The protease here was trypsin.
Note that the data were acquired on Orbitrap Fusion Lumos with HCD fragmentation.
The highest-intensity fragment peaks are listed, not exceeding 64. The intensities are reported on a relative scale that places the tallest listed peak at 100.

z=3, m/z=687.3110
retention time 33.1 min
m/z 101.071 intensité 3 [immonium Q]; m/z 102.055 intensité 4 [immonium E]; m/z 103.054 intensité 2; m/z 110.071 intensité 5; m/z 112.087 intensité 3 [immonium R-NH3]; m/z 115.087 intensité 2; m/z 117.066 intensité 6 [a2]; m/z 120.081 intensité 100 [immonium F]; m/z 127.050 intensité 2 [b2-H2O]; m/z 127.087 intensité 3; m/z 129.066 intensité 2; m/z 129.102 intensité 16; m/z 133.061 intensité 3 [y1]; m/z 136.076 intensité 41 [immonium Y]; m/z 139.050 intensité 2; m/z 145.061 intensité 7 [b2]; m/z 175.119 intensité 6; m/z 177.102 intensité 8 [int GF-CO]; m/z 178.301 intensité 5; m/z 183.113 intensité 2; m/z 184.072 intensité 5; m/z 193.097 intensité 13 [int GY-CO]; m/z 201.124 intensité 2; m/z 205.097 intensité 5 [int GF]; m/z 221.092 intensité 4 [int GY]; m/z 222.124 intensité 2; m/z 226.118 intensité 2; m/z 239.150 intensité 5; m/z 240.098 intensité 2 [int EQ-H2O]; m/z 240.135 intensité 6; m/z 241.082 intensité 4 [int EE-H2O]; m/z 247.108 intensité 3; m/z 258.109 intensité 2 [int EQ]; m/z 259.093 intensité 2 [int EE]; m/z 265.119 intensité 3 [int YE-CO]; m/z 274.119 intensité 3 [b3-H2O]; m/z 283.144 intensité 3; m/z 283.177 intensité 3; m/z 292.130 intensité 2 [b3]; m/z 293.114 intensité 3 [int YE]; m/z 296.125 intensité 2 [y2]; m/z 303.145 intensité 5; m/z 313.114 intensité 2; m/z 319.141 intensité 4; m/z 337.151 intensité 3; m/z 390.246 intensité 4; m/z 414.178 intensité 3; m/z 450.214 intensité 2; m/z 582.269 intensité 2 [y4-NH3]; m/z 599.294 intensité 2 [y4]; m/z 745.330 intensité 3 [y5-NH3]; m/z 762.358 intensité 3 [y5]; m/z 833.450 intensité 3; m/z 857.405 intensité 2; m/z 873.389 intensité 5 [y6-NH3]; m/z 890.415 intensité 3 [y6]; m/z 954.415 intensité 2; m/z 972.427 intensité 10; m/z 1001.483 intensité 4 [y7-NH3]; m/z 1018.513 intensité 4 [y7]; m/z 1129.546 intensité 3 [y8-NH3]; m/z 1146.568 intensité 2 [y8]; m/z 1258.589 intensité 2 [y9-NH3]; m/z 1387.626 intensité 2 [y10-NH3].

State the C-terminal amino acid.
Asparagine, i.e. N.

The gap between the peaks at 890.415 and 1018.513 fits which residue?
The interval measures 128.098 and matches lysine (K), residue mass 128.095.

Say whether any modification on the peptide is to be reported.
No, there is none to report.

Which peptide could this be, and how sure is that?
  SGFGSGYEEQKQYRFYN, very strong, 99%

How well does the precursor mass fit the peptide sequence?
The theoretical m/z is 687.3097, which gives an error of +1.9 ppm.